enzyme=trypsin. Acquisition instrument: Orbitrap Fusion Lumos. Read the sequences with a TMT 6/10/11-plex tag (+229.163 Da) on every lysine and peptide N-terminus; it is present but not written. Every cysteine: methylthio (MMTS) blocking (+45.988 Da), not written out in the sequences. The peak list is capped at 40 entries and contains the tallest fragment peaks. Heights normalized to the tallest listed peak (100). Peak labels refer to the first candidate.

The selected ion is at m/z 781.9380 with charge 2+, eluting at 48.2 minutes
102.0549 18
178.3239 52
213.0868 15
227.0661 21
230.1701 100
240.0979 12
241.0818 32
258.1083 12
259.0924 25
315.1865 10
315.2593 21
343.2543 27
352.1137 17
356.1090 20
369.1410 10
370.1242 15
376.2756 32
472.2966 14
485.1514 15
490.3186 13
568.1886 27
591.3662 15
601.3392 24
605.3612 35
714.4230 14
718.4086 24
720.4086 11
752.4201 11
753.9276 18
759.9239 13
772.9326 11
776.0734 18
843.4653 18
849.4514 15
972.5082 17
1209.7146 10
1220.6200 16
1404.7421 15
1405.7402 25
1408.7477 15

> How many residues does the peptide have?
Length: 9 residues.

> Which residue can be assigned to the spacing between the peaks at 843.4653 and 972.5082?
Gap 129.0429: glutamate (E), residue mass 129.0426.

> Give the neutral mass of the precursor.
It comes to 1561.861 Da, via (m/z − 1.00728) × 2.

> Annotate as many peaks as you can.
102.0549 = imm(E), 230.1701 = tag ion, 315.2593 = a1, 343.2543 = b1, 376.2756 = y1, 472.2966 = b2, 490.3186 = y2, 591.3662 = y3, 601.3392 = b3, 714.4230 = b4, 720.4086 = y4, 772.9326 = p-H2O++, 843.4653 = b5, 849.4514 = y5, 972.5082 = b6, 1220.6200 = y8

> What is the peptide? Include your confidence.
IEELEETNK
ID confidence: very strong
Other contenders: none

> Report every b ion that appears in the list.
b1, b2, b3, b4, b5 and b6.

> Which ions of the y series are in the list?
y1, y2, y3, y4, y5 and y8.

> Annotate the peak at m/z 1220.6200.
Peak m/z 1220.6200 -> y8: the last 8 residues (EELEETNK), charge 1+.